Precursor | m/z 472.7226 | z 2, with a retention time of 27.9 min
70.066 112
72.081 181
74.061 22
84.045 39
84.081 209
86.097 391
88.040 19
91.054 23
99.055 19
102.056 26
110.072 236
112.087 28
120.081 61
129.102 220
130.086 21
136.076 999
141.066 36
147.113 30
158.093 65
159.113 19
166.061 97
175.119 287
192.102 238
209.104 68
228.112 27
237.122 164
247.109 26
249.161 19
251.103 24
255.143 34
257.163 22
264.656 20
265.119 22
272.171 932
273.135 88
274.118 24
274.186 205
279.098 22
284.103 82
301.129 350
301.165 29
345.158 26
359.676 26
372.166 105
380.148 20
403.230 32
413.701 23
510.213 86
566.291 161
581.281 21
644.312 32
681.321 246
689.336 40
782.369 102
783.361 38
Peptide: YHAWDPR (75%); alternatively another sequence or form (25%)
Precursor neutral mass: 943.431 Da
Peaks accounted for:
70.066	Imm-P
88.040	Imm-D
110.072	Imm-H
112.087	Imm-R-NH3
136.076	Imm-Y
158.093	y1-NH3+
175.119	y1+
209.104	internal HA
255.143	y2-NH3+
272.171	y2+
273.135	a2+
301.129	b2+
372.166	b3+
644.312	y5+

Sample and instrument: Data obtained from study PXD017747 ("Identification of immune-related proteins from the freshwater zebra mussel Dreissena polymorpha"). The sample material stems from Dreissena polymorpha. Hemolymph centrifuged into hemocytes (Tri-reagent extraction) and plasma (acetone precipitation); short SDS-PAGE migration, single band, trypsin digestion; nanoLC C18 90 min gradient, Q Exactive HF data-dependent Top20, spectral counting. Digest: trypsin. Tandem mass spectra were obtained on Q Exactive HF.